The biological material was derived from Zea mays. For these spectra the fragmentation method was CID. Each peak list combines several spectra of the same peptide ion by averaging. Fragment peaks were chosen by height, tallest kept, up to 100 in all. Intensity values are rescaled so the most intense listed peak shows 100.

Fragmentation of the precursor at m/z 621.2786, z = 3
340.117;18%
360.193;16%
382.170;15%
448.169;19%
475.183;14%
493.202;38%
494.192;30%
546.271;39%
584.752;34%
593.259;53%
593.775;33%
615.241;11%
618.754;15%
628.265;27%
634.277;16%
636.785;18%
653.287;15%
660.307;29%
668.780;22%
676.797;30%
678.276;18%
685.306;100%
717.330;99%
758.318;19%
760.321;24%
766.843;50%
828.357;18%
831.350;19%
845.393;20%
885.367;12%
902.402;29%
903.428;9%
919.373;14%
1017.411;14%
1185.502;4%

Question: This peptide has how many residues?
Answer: 18 residues.

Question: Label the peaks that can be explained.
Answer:
| m/z | ion |
|---|---|
| 360.193 | y3+ +QGR |
| 546.271 | y4+ +W |
| 660.307 | y5+ +N |
| 717.330 | y6+ +G |
| 845.393 | y7+ +Q |
| 902.402 | y8+ +G |
| 1185.502 | y11+ +PGE |
| 593.259 | y11++ |
| 636.785 | y12++ +S |
| 685.306 | y13++ +P |
| 766.843 | y14++ +Y |
| 493.202 | b5+ |
| 831.350 | b9+ |
| 1017.411 | b11+ +EG |
| 828.357 | y7-NH3+ |
| 885.367 | y8-NH3+ |
| 584.752 | y11-NH3++ |
| 628.265 | y12-NH3++ |
| 676.797 | y13-NH3++ |
| 758.318 | y14-NH3++ |
| 475.183 | b5-H2O+ |

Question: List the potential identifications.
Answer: GSGQYPSPGEGQGNWQGR, probability 0.99

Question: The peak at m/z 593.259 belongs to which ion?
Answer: What appears at m/z 593.259 is y11++, namely the last 11 residues (PGEGQGNWQGR), charge 2+.

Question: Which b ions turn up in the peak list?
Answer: b5, b9 and b11.

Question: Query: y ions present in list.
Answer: y3, y4, y5, y6, y7, y8, y11, y12, y13 and y14.